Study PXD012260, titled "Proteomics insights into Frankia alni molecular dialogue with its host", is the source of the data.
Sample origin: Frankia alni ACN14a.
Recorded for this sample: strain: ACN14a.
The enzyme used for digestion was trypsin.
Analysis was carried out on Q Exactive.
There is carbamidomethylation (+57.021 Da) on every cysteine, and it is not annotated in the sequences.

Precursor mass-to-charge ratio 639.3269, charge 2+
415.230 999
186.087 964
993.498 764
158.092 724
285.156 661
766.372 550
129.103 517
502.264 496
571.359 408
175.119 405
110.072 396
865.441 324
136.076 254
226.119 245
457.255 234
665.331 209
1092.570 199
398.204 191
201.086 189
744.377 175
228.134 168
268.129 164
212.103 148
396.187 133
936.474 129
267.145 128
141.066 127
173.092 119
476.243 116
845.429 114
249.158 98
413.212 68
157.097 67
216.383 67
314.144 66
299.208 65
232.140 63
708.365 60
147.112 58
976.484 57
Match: NAVGAVTYSPNGK (99%)
Share of listed intensity explained: 73%; Bonds covered: 9 of 12; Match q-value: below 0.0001; From protein: Novel STAND NTPase 1 domain-containing protein (FRAAL1339, Q0RR24); Species: Frankia alni; Precursor neutral mass: 1276.639 Da; Stretches of unproven order: N1-A2, P10-G12
Ions assigned:
415.230 999 (y4+)
186.087 964 (b2+)
993.498 764 (y10+)
158.092 724 (a2+)
285.156 661 (b3+)
766.372 550 (y7+)
129.103 517 (y1-H2O+)
502.264 496 (y5+)
571.359 408 (?)
175.119 405 (?)
110.072 396 (?)
865.441 324 (y8+)
136.076 254 (imm Y)
226.119 245 (?)
457.255 234 (?)
665.331 209 (y6+)
1092.570 199 (y11+)
398.204 191 (y4-NH3+)
201.086 189 (?)
744.377 175 (?)
228.134 168 (int(AVG))
268.129 164 (b3-NH3+)
212.103 148 (int(PN))
396.187 133 (b5-NH3+)
936.474 129 (y9+)
267.145 128 (b3-H2O+)
141.066 127 (?)
173.092 119 (?)
476.243 116 (?)
845.429 114 (?)
249.158 98 (?)
413.212 68 (b5+)
157.097 67 (int(VG))
216.383 67 (?)
314.144 66 (?)
299.208 65 (?)
232.140 63 (?)
708.365 60 (?)
147.112 58 (y1+)
976.484 57 (y10-NH3+)